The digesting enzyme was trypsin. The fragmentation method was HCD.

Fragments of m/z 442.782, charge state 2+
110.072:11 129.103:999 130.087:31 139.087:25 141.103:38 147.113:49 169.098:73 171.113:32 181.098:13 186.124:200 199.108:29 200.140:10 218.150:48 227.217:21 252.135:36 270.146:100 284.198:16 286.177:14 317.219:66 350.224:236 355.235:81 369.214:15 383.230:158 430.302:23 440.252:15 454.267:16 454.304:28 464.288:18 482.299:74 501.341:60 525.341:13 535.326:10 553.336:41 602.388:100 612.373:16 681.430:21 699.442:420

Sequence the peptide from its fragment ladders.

Given a precursor m/z of 442.782 and a charge of 2+, the neutral mass equals 883.549 Da.

The y series goes from the C-terminus, and its starting value is water plus a proton (19.018):
y1 147.113: +128.095 = K
y2 218.150: +71.037 = A
y3 317.219: +99.069 = V
y4 430.302: +113.083 = L/I
y5 501.341: +71.039 = A
y6 602.388: +101.047 = T
y7 699.442: +97.054 = P
Final y -> MH+: 185.11 = possibly G + K (order not shown)

The steps fix (185.11 Da)PTALVAK, where a mass stands for residues that they leave open. L is written for L/I.

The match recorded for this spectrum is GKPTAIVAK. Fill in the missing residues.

- GK: calculated 185.116, observed 185.11
Its calculated mass is 883.549 Da, and the precursor gives 883.549.

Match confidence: 99%
Identified fragments: 129.103 (y1-H2O+) | 699.442 (y7+) | 350.224 (y7++) | 186.124 (b2+) | 383.230 (int PTAI) | 270.146 (int PTA) | 602.388 (y6+) | 355.235 (int AIVA) | 482.299 (int PTAIV) | 169.098 (b2-NH3+) | 317.219 (y3+) | 501.341 (y5+) | 147.113 (y1+) | 218.150 (y2+) | 553.336 (int PTAIVA) | 252.135 (int PTA-H2O) | 171.113 (int VA) | 130.087 (y1-NH3+) | 199.108 (int PT) | 430.302 (y4+) | 681.430 (y7-H2O+) | 284.198 (int AIV) | 286.177 (int TAI) | 181.098 (int PT-H2O) | 200.140 (y2-H2O+)